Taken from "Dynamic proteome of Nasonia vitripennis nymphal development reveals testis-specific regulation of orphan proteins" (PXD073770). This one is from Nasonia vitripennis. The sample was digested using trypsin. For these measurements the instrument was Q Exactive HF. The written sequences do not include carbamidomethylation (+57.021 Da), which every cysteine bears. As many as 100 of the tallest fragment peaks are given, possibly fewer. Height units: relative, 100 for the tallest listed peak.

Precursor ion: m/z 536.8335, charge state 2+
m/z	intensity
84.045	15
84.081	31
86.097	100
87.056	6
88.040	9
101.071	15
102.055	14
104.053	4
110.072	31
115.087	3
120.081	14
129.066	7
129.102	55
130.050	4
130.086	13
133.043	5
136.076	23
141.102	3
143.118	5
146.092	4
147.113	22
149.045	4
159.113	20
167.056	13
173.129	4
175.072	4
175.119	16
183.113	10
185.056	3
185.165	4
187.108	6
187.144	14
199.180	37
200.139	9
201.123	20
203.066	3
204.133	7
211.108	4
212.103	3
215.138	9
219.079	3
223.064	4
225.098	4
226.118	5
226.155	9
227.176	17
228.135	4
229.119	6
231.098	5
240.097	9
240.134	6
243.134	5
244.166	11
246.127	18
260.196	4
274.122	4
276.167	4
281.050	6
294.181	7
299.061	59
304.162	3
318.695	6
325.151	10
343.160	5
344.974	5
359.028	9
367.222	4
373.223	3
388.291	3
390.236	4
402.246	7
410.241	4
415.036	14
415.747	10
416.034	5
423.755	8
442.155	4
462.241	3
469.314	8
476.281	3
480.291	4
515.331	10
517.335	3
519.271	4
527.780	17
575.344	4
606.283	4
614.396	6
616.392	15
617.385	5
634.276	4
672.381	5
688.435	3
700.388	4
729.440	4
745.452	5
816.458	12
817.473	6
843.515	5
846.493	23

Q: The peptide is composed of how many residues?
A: It contains 9 residues.

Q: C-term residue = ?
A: Residue: lysine (K).

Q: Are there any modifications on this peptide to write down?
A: No modification to report.

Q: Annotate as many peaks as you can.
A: 147.11 [y1] | 260.20 [y2] | 388.29 [y3] | 517.34 [y4] | 745.45 [y6] | 373.22 [y6++] | 846.49 [y7] | 423.76 [y7++] | 480.29 [y8++] | 227.18 [b2] | 129.10 [y1-H2O] | 130.09 [y1-NH3] | 199.18 [a2] | 84.05 [immonium E-H2O] | 84.08 [immonium K-NH3] | 86.10 [immonium L/I] | 102.06 [immonium E]

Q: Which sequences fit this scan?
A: LLTEVEKLK
Probability correct: 0.99
Could also be: -